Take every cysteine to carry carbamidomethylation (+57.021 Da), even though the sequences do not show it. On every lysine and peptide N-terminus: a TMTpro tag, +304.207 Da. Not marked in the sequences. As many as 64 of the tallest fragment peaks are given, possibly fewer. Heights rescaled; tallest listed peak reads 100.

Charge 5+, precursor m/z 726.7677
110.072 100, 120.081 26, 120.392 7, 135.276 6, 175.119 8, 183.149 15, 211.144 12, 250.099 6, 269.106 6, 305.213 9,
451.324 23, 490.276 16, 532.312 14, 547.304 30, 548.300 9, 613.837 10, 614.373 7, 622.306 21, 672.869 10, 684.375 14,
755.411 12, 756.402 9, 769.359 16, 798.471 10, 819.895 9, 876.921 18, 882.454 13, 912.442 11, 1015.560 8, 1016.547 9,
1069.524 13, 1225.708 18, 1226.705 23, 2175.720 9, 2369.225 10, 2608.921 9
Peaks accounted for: y1 +R at 175.119; y4 +PAF at 490.276; y5 +G at 547.304; y6 +H at 684.375; y7 +A at 755.411; y9 +FL at 1015.560; y11 +PI at 1225.708; b3 +SDD at 622.306; b4 +F at 769.359; b5 +L at 882.454; b12(2+) at 819.895; b13(2+) +N at 876.921; b14(2+) +A at 912.442; internal PI-28 at 183.149; internal PI at 211.144; imm. H at 110.072; imm. F at 120.081; y11 iso1 at 1226.705
Call: SDDFLLGNHGYDNALAEMHPIFLAHGPAFR [high]
Modifications: only the fixed ones
Molecular formula: C159[13C]7H242N42[15N]2O46S
Calculated monoisotopic mass: 3628.7846 Da
Precursor error: +4.8 ppm
Share of listed intensity explained: 68%
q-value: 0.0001
Organism: Mus musculus
Order not shown by the fragments: S1-D3, L6-D12, L15-H19, P20-I21, F22-L23, P27-F29

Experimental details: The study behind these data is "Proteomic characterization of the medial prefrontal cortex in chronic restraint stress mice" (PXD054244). The sample comes from Mus musculus. Sample conditions: material: medial prefrontal cortex. Protease for the digest: trypsin. Source instrument: Orbitrap Fusion Lumos.